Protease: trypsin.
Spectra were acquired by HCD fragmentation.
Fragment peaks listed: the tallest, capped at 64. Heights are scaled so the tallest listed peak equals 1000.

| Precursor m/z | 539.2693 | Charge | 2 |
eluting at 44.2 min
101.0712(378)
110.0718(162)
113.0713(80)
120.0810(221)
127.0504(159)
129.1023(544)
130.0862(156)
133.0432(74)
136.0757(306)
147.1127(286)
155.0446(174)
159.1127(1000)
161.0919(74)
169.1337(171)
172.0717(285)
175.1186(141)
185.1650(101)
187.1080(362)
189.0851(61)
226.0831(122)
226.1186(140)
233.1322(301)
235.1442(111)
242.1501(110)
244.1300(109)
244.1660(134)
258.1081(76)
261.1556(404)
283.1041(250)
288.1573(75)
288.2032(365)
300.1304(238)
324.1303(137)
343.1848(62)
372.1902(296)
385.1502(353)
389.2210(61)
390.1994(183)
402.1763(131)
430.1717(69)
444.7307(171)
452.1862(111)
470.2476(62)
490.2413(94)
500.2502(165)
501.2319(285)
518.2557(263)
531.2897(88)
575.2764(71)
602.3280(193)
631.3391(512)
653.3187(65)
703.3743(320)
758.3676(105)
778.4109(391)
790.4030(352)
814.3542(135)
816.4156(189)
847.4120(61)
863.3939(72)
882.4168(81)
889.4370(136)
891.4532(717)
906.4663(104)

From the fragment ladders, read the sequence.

A neutral mass of 1076.524 Da follows from the precursor at m/z 539.2693 with charge 2+.

The y ladder begins at 19.018 (water plus a proton) and is read from the C-terminus:
y1 147.1127: +128.0949 = K
y2 261.1556: +114.0429 = N
y3 390.1994: +129.0438 = E
y4 518.2557: +128.0563 = Q
y5 631.3391: +113.0834 = L/I
y6 778.4109: +147.0718 = F
y7 906.4663: +128.0554 = Q
Remainder from the last y ion to MH+: 171.07 = possibly G + N

b series, read from the N-terminus, beginning at a proton (1.007):
b2 172.0717: +171.0644 = possibly G + N
b3 300.1304: +128.0587 = Q

Putting the steps together: [171.0644 Da]QFLQENK. This is not a full sequence. I and L are not distinguished.

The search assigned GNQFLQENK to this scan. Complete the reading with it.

171.0644: GN, 171.064 by calculation
The whole peptide comes to 1076.525 Da, against 1076.524 measured.

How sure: very strong, 99%
Annotated peaks: 101.0712 is Q immonium; 120.0810 is F immonium; 129.1023 is y1-H2O; 130.0862 is y1-NH3; 147.1127 is y1; 155.0446 is b2-NH3; 172.0717 is b2; 244.1300 is y2-NH3; 261.1556 is y2; 283.1041 is b3-NH3; 300.1304 is b3; 372.1902 is y3-H2O; 389.2210 is internal QFL; 390.1994 is y3; 430.1717 is b4-NH3; 444.7307 is y7-H2O^2; 500.2502 is y4-H2O; 501.2319 is y4-NH3; 518.2557 is y4; 631.3391 is y5; 778.4109 is y6; 889.4370 is y7-NH3; 906.4663 is y7